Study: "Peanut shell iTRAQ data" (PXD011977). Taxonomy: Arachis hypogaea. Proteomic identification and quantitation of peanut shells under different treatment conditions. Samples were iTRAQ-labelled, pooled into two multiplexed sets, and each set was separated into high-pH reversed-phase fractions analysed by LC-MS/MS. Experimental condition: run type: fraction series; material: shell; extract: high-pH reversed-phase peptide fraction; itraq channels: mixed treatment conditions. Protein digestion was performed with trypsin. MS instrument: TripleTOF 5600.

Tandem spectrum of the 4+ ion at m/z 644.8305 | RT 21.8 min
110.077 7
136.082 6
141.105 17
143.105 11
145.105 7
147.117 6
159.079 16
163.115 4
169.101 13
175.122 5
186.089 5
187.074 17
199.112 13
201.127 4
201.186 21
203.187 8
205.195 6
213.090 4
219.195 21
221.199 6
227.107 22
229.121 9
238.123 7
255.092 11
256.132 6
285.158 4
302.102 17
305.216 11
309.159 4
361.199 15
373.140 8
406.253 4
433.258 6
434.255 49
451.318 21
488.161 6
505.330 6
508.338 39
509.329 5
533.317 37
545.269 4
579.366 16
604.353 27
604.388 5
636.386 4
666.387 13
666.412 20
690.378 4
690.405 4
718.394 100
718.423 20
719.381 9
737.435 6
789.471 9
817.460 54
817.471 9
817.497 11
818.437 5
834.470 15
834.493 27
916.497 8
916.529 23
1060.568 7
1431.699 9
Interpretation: [iTRAQ8plex]-EVANVVIDADADPEPASAGK[iTRAQ8plex], 0.99
Modifications: an iTRAQ 8-plex tag on the N-terminus and an iTRAQ 8-plex tag on K20; Chemical formula: C97[13C]14H182N28[15N]2O39; Calculated monoisotopic mass: 2575.3591 Da; Bond coverage: 13 of 19; Taxon: Arachis hypogaea; Precursor neutral mass: 2575.293 Da; Residues the ladder does not order: I7-D12, P13-E14
Matched peaks:
110.077 7 ?
136.082 6 ?
141.105 17 ?
143.105 11 ?
145.105 7 ?
147.117 6 ?
159.079 16 ?
163.115 4 ?
169.101 13 ?
175.122 5 ?
186.089 5 ?
187.074 17 ?
199.112 13 ?
201.127 4 ?
201.186 21 ?
203.187 8 ?
205.195 6 ?
213.090 4 ?
219.195 21 ?
221.199 6 ?
227.107 22 ?
229.121 9 ?
238.123 7 ?
255.092 11 ?
256.132 6 ?
285.158 4 ?
302.102 17 ?
305.216 11 ?
309.159 4 ?
361.199 15 ?
373.140 8 ?
406.253 4 a1
433.258 6 ?
434.255 49 b1
451.318 21 y1
488.161 6 ?
505.330 6 a2
508.338 39 y2
509.329 5 ?
533.317 37 b2
545.269 4 ?
579.366 16 y3
604.353 27 b3
604.388 5 ?
636.386 4 ?
666.387 13 ?
666.412 20 y4
690.378 4 ?
690.405 4 a4
718.394 100 b4
718.423 20 ?
719.381 9 ?
737.435 6 y5
789.471 9 a5
817.460 54 ?
817.471 9 b5
817.497 11 ?
818.437 5 ?
834.470 15 ?
834.493 27 y6
916.497 8 ?
916.529 23 b6
1060.568 7 y8
1431.699 9 ?